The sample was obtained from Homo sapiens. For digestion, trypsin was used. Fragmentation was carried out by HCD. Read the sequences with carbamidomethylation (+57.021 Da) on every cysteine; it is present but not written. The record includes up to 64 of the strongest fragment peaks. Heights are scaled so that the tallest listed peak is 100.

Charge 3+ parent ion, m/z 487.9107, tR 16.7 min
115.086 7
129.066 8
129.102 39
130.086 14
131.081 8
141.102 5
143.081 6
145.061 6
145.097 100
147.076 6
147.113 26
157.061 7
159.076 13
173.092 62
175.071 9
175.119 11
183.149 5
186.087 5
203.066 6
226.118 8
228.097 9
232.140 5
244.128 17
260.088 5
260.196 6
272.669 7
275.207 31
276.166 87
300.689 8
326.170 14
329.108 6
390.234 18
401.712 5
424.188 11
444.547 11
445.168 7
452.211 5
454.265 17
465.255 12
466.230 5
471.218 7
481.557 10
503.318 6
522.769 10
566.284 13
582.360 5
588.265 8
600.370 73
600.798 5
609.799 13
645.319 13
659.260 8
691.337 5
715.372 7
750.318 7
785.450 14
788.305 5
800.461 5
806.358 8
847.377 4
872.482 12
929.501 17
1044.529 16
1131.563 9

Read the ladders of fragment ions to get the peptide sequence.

Converting the precursor at m/z 487.9107 (3+) to neutral mass gives 1460.710 Da.

Reading from the C-terminal end, the y series starts at water plus a proton (19.018):
y1 147.113: +128.095 = K
y2 275.207: +128.094 = K
y3 390.234: +115.027 = D
y4 503.318: +113.084 = L/I
y5 600.370: +97.052 = P
y7 785.450: +185.080 = tentatively A + N, or G + Q, order unknown
y8 872.482: +87.032 = S
y9 929.501: +57.019 = G
y10 1044.529: +115.028 = maybe D
y11 1131.563: +87.034 = S
Delta (MH+ - last y): 330.15 = a gap, not read here

b series from the N-terminal end, starting value H+ (1.007):
b2 173.092: +172.085 = tentatively A + T, order unknown
b3 244.128: +71.036 = A

Across the two ladders, b 244.128 to the complement of y 1131.563: 87.03 = S

Combined: {172.085}ASS{115.028}GS{185.080}PLDKK. These steps give only the mass of each gap. Read L as L or I.

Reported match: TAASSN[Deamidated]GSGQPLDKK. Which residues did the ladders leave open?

172.085: TA, 172.085 by calculation
115.028: N[Deamidated], 115.027 by calculation
185.080: GQ, 185.080 by calculation
Total: 1460.711 Da calculated, 1460.710 Da from the precursor.

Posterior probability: 99%
Assignments: int. AA-CO at 115.09, y1-H2O at 129.10, y1-NH3 at 130.09, int. AS-CO at 131.08, int. AA at 143.08, int. GS at 145.06, a2 at 145.10, int. SS-CO at 147.08, y1 at 147.11, int. SS-H2O at 157.06, int. AS at 159.08, b2 at 173.09, int. SS at 175.07, int. GQ at 186.09, int. SN[Deamidated] at 203.07, b3-H2O at 226.12, b3 at 244.13, int. SN[Deamidated]G at 260.09, y2 at 275.21, y5(2+) at 300.69, int. PLD at 326.17, y3 at 390.23, int. PLDK at 454.27, y9(2+) at 465.26, y4 at 503.32, y10(2+) at 522.77, y11(2+) at 566.28, y5-H2O at 582.36, y5 at 600.37, y12-H2O(2+) at 600.80, y12(2+) at 609.80, y13(2+) at 645.32, b8-H2O at 659.26, y7 at 785.45, y8 at 872.48, y9 at 929.50, y10 at 1044.53, y11 at 1131.56